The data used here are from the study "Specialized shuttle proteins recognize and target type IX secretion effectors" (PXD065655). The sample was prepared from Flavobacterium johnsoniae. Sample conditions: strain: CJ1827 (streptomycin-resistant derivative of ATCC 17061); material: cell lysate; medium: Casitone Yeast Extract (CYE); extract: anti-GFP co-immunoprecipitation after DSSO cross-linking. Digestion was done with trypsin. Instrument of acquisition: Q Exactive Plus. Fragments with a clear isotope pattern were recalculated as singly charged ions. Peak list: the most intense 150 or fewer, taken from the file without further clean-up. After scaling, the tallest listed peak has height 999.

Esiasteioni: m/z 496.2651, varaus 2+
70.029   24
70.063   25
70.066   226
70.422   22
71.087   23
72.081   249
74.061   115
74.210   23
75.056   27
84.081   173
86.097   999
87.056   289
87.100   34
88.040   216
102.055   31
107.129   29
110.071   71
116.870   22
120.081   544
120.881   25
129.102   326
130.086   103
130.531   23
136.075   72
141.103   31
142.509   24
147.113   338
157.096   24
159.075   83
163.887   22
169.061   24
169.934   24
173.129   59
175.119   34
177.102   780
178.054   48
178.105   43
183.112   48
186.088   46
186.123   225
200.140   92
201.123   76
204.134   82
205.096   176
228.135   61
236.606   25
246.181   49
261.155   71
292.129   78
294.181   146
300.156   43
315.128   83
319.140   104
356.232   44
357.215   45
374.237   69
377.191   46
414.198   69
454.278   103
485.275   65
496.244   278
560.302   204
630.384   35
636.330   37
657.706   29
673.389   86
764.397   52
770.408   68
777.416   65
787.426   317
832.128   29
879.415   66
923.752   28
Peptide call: GFNIE[Carbamidomethyl]QVK
ID confidence: highly likely
Modified residues: carbamidomethylation on E5 | Mass error: +2.2 ppm | Share of listed intensity explained: 64% | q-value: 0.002 | Observed mass: 990.516 Da | Order taken from the database: G1-F2
Matched peaks:
imm L/I: 86.097
a2: 177.102
imm F: 120.081
y1: 147.113
y1-H2O: 129.102
y6: 787.426
imm N: 87.056
imm V: 72.081
y4: 560.302
b2: 205.096
imm K-NH3: 84.081
b3: 319.140
y1-NH3: 130.086
internal-NI-CO: 200.140
y5: 673.389
internal-E[Carbamidomethyl]Q: 315.128
internal-NIE[Carbamidomethyl]: 414.198
y3: 374.237
y6-NH3: 770.408
internal-NI: 228.135
y2: 246.181
y3-NH3: 357.215
a2 isotope: 178.105
internal-IE[Carbamidomethyl]: 300.156
imm L/I isotope: 87.100